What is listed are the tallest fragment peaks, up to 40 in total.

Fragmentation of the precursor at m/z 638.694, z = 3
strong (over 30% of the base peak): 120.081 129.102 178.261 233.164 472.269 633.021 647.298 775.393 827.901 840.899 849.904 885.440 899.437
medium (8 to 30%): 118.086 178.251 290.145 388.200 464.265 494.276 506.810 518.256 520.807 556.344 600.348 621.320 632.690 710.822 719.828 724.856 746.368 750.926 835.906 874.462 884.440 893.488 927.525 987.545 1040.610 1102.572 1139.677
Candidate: KGTQGKIVDLVKELDRD
Certainty: 99%
Molecular formula: C82H144N24O28
Matched intensity: 38%
Protein match: Alpha-1-antitrypsin (SERPINA1, P01009)
Organism: Homo sapiens
Precursor neutral mass: 1913.060 Da
Residues whose order the peaks leave open: G2-K6, I7-V8, L14-D15, R16-D17
Fragment matches: 290.145 = y2 | 518.256 = y4 | 647.298 = y5 | 775.393 = y6 | 388.200 = y6 2+ | 874.462 = y7 | 987.545 = y8 | 494.276 = y8 2+ | 1102.572 = y9 | 893.488 = y16 2+ | 600.348 = b6 | 927.525 = b9 | 464.265 = b9 2+ | 1040.610 = b10 | 520.807 = b10 2+ | 1139.677 = b11 | 632.690 = precursor-H2O 3+ | 633.021 = precursor-NH3 3+

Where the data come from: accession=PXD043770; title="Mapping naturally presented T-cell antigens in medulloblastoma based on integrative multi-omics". Species sampled: Homo sapiens. Experimental condition: material: brain tumor tissue; clinical group: medulloblastoma; extract: HLA class II immunoprecipitation (Tü39 and L243). Undigested sample; no protease applied. Tandem mass spectra were obtained on Orbitrap Fusion Lumos by means of HCD fragmentation.